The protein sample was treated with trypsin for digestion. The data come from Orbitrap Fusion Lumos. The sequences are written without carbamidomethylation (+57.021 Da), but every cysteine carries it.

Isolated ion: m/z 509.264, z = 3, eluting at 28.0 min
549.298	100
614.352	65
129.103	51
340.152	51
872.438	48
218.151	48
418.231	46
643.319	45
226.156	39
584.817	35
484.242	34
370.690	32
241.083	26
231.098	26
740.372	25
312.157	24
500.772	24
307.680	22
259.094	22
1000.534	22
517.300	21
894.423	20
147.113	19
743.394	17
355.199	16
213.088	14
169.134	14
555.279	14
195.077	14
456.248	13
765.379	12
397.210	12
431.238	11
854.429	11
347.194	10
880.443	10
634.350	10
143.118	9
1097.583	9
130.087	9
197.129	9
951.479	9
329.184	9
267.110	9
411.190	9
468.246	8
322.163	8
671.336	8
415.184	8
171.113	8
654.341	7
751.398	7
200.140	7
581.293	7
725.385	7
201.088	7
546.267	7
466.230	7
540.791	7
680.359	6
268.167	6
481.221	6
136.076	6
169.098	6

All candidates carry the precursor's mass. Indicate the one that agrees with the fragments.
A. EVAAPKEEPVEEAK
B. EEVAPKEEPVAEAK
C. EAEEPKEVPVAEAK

Best fit: B
Matched fragment ions of the b and y series: 7 for A, 16 for B and 8 for C.

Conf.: 99%
Fragment assignments: y10^2+ 549.30, y6 614.35, y1-18 129.10, b3-18 340.15, y8 872.44, y2 218.15, y4 418.23, int(PK) 226.16, y11^2+ 584.82, int(PKEE) 484.24, b2-18 241.08, a2 231.10, y9^2+ 500.77, y6^2+ 307.68, b2 259.09, y9 1000.53, y5 517.30, b8-18 894.42, y1 147.11, y7 743.39, int(PKE) 355.20, int(PV-28) 169.13, b7-18 765.38, int(EVAP) 397.21, y8-18 854.43, y3 347.19, y12^2+ 634.35, int(VA-28) 143.12, y10 1097.58, y1-17 130.09, int(PV) 197.13, y3-18 329.18, b4-18 411.19, int(PVAEA) 468.25, int(VA) 171.11, y2-18 200.14, b11-18^2+ 581.29, y7-18 725.39, int(AE) 201.09, b10-17^2+ 546.27, int(PKEEPV) 680.36, int(VAP) 268.17, int(AP) 169.10